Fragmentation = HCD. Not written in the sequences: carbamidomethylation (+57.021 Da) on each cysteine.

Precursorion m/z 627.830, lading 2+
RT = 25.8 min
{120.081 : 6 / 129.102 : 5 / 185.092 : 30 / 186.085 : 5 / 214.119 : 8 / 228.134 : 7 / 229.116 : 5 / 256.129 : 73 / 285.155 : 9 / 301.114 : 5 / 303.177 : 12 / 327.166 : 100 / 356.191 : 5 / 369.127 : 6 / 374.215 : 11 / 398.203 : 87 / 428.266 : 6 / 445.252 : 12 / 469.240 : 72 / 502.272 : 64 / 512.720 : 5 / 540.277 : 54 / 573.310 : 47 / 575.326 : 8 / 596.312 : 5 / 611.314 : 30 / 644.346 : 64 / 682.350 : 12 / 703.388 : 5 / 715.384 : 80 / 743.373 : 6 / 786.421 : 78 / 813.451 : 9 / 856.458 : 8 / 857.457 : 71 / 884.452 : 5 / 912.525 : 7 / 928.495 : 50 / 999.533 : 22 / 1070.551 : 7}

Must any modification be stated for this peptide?
Yes, it has acetylation on the N-terminus.

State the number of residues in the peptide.
Its length is 17 residues.

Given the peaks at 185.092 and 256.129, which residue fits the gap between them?
It works out to 71.037, which fits alanine (A) (residue mass 71.037).

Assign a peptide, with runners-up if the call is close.
(ac)-AAAAAAAAAAAAAAAAG
Certainty: fairly confident, 90%

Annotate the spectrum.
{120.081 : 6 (none) / 129.102 : 5 (none) / 185.092 : 30 (b2+) / 186.085 : 5 (none) / 214.119 : 8 (int AAA) / 228.134 : 7 (a3+) / 229.116 : 5 (none) / 256.129 : 73 (b3+) / 285.155 : 9 (int AAAA) / 301.114 : 5 (none) / 303.177 : 12 (none) / 327.166 : 100 (b4+) / 356.191 : 5 (none) / 369.127 : 6 (none) / 374.215 : 11 (none) / 398.203 : 87 (b5+) / 428.266 : 6 (none) / 445.252 : 12 (none) / 469.240 : 72 (b6+) / 502.272 : 64 (none) / 512.720 : 5 (none) / 540.277 : 54 (b7+) / 573.310 : 47 (y8+) / 575.326 : 8 (none) / 596.312 : 5 (none) / 611.314 : 30 (b8+) / 644.346 : 64 (y9+) / 682.350 : 12 (b9+) / 703.388 : 5 (none) / 715.384 : 80 (y10+) / 743.373 : 6 (none) / 786.421 : 78 (y11+) / 813.451 : 9 (none) / 856.458 : 8 (none) / 857.457 : 71 (y12+) / 884.452 : 5 (none) / 912.525 : 7 (none) / 928.495 : 50 (y13+) / 999.533 : 22 (y14+) / 1070.551 : 7 (y15+)}

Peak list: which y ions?
y8, y9, y10, y11, y12, y13, y14 and y15.

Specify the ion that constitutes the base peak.
The ion observed at m/z 327.166 is b4+. It represents the first 4 residues (AAAA), charge 1+.

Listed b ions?
b2, b3, b4, b5, b6, b7, b8 and b9.

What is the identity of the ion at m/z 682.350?
The ion b9+ accounts for m/z 682.350: the first 9 residues (AAAAAAAAA), charge 1+.